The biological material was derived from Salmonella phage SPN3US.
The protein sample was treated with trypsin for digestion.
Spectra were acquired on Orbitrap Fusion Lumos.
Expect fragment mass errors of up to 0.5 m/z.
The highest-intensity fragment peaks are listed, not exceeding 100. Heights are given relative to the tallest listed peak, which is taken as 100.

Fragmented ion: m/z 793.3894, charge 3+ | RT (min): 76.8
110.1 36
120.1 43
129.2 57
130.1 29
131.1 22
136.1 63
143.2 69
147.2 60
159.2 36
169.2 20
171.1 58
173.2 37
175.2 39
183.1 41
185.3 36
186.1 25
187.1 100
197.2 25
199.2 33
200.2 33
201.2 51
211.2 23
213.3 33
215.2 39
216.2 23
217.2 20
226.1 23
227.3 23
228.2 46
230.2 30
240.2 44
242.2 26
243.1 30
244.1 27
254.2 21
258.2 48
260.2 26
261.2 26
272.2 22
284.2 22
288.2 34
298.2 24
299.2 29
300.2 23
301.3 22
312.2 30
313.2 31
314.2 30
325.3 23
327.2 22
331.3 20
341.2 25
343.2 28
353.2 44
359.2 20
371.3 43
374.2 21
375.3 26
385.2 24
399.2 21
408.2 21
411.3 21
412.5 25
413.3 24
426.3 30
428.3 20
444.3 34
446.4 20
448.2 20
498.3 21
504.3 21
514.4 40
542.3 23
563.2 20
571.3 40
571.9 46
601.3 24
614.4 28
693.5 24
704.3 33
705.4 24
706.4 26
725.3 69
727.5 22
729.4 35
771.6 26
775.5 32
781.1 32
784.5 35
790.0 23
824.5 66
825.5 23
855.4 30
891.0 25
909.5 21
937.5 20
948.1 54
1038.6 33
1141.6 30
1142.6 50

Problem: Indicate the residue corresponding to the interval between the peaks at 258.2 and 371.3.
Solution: Difference 113.1, in line with leucine or isoleucine (L/I) (residue mass 113.1).

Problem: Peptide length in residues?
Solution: Residues: 21.

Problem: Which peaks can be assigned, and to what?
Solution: 129.2: y1-H2O, 143.2: a2, 147.2: y1, 171.1: b2, 230.2: a3, 242.2: y2-H2O, 258.2: b3, 260.2: y2, 371.3: b4, 504.3: y4, 601.3: y5-H2O, 706.4: y6, 725.3: y12^2+, 771.6: b14-H2O^2+, 790.0: y13^2+, 855.4: y14^2+, 891.0: y15^2+, 948.1: y16^2+

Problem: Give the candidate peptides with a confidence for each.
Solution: AVSLINAMEPEM(+15.99)EKLSDDELK
Confidence: very strong
Lower-ranked matches: none close

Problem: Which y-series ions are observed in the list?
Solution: y1, y2, y4, y6, y12, y13, y14, y15 and y16.

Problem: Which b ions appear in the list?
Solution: b2, b3 and b4.

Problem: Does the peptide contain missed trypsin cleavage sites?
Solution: Cleavage was missed after K14, for a total of 1.

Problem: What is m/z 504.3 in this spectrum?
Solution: m/z 504.3 = y4; the last 4 residues (DELK), charge 1+.